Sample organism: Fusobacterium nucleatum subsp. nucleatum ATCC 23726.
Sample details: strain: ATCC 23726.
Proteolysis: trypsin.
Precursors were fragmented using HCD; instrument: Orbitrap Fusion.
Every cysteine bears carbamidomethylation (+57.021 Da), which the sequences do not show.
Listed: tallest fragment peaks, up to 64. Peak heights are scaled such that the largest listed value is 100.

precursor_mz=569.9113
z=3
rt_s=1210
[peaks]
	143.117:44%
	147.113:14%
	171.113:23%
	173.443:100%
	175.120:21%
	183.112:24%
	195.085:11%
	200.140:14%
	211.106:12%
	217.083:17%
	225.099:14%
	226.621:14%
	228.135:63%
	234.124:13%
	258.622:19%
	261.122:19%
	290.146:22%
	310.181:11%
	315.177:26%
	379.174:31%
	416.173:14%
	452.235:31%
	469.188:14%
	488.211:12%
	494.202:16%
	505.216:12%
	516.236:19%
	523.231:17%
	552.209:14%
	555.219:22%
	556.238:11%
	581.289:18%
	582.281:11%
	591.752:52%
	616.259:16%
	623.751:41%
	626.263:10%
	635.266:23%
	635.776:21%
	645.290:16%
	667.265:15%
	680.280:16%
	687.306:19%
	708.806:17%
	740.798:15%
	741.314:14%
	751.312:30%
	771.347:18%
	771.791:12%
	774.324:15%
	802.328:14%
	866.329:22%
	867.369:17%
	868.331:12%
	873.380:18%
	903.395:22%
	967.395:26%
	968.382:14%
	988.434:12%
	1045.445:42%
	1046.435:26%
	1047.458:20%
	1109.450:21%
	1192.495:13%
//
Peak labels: [(175.12, "y1 +R"), (379.17, "y3 +GM(ox)"), (516.24, "y4 +H"), (258.62, "y4^2"), (645.29, "y5 +E"), (774.32, "y6 +E"), (469.19, "y7^2 +Y"), (1109.45, "y9 +GD"), (555.22, "y9^2"), (623.75, "y10^2 +H"), (667.27, "y11^2 +S"), (740.80, "y12^2 +F"), (494.20, "y12^3"), (228.14, "b2 +LN"), (771.35, "b7"), (1192.50, "b10 +YEE"), (315.18, "y3-CH4SO"), (452.24, "y4-CH4SO"), (226.62, "y4-CH4SO^2"), (591.75, "y10-CH4SO^2"), (635.27, "y11-CH4SO^2"), (708.81, "y12-CH4SO^2"), (211.11, "b2-NH3"), (581.29, "b5-H2O"), (1045.45, "b9-H2O"), (1046.44, "b9-NH3"), (523.23, "b9-H2O^2"), (200.14, "a2")]
Likeliest peptide: LNFSHGDYEEHGM(ox)R
Confidence: 99%
Mods: oxidation on M13
Precursor mass error: +0.8 ppm
Explained intensity: 48%
Backbone bonds with an ion: 10 of 13
From protein: Pyruvate kinase (pyk, D5RFQ4)
Protein positions: 36-49
Precursor neutral mass: 1706.712 Da